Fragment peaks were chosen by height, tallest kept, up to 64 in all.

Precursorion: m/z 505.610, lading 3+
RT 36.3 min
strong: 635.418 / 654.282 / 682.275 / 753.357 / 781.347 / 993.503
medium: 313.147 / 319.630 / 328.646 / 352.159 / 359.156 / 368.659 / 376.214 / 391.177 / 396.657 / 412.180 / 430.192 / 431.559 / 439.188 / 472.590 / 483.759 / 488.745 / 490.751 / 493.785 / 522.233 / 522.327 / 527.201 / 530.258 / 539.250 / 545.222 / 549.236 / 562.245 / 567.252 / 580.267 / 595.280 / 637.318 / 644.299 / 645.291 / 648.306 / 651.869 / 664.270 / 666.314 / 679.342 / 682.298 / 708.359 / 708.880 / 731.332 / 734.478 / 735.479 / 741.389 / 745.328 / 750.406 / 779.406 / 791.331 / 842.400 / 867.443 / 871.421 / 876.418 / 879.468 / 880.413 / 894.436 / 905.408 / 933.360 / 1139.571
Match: VDAKDDHVIVYLK
Estimated confidence: 0.90
Alternatives: none close
Share of listed intensity explained: 34% | Backbone bonds with an ion: 5 of 12 | Neutral mass: 1513.808 Da | Order not shown by the fragments: D2-D5, D6-H7, V10-K13
Fragment assignments: 522.327: y4, 635.418: y5, 734.478: y6, 493.785: y8^2, 472.590: y12^3, 781.347: b7, 391.177: b7^2, 880.413: b8, 993.503: b9, 488.745: b9-NH3^2, 352.159: DHV internal, 359.156: KDD internal, 430.192: DAKD internal

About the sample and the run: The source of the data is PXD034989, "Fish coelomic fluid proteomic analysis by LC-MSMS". Cleavage enzyme: trypsin. Spectrometer: timsTOF Pro.